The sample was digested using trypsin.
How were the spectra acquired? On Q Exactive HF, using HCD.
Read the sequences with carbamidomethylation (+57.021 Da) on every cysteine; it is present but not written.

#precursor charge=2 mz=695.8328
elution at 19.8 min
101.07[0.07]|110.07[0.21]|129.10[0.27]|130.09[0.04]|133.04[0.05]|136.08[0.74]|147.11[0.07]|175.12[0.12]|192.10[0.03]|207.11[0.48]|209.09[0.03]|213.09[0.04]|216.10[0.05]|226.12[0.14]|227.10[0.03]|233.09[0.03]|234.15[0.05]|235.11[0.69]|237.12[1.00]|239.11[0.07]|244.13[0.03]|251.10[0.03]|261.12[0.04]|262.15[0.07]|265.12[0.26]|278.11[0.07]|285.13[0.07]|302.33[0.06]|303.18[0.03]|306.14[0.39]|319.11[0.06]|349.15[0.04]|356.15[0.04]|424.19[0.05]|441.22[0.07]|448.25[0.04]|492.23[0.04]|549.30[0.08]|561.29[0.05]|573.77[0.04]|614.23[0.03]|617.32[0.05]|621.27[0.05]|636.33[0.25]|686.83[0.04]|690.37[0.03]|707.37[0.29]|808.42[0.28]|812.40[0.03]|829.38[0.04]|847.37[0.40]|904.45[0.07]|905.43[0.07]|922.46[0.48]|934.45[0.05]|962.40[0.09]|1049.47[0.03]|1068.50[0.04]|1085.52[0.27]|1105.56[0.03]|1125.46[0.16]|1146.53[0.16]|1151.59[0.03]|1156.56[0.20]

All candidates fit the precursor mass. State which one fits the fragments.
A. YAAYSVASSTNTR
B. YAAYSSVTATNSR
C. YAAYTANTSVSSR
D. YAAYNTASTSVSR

D = YAAYNTASTSVSR. The matched b and y ions number 6 for A, 7 for B, 9 for C and 12 for D.

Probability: 99%
Peak identities:
ion	m/z
immonium Y	136.08
y1	175.12
a2	207.11
int. NT	216.10
b2	235.11
y2	262.15
int. YN	278.11
b3	306.14
int. AYN	349.15
y4	448.25
y5	549.30
y6	636.33
prec-H2O^2+	686.83
y7	707.37
y8	808.42
y9-H2O	904.45
y9-NH3	905.43
y9	922.46
y10-NH3	1068.50
y10	1085.52
y11	1156.56